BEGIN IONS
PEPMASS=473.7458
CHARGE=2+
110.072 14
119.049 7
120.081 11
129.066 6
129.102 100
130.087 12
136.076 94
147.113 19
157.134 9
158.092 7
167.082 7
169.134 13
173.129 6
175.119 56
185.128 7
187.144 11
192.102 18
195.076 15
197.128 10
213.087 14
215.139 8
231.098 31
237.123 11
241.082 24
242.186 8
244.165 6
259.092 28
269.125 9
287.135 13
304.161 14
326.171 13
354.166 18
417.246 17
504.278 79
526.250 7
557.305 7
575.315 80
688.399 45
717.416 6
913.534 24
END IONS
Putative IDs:
1. EELASIER (confidence 0.99)
Modified residues: none; Elemental formula: C39H67N11O16; Matched intensity: 49%; Bond coverage: 6 of 7; Precursor neutral mass: 945.477 Da; Order not shown by the fragments: none
Explained peaks: 157.134: int. LA-CO, 158.092: y1-NH3, 175.119: y1, 185.128: int. LA, 231.098: a2, 241.082: b2-H2O, 259.092: b2, 287.135: y2-NH3, 304.161: y2, 354.166: b3-H2O, 417.246: y3, 504.278: y4, 557.305: y5-H2O, 575.315: y5, 688.399: y6

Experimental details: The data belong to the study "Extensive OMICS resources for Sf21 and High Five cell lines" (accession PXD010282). The study covers Spodoptera frugiperda and Trichoplusia ni. Recorded for this sample: strain: Sf21; material: cells; extract: tryptic peptides, high pH reversed-phase prefractionated; method: MaxQuant Andromeda peak list, HCD FTMS. Enzyme used for proteolysis: trypsin. Processing: isotope clusters collapsed and converted to charge 1; other peaks left as measured.